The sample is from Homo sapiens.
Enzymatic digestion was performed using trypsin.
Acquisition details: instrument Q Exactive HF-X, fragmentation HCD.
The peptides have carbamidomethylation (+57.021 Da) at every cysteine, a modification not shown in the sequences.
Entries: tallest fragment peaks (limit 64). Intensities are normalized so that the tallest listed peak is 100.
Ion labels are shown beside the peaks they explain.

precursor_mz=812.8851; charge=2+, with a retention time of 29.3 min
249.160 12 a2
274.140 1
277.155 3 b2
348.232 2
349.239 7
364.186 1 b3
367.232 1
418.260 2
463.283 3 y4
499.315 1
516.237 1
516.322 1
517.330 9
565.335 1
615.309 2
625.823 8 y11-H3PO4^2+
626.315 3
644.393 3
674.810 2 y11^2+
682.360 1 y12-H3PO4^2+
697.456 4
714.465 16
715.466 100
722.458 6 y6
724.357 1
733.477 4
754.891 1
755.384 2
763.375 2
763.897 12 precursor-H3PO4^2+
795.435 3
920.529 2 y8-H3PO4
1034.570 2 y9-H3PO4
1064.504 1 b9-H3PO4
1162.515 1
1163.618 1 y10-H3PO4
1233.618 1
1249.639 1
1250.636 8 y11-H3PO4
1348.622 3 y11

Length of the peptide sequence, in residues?
Residue count: 13.

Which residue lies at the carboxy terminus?
Lysine (K).

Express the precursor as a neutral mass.
With 1.00728 as the proton mass, (m/z − 1.00728) × 2 = 1623.756 Da.

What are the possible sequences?
  YISENES(+79.97)PR(+6.02)PSQK(+4.03), 0.99

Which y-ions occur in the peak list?
y4, y6 and y11.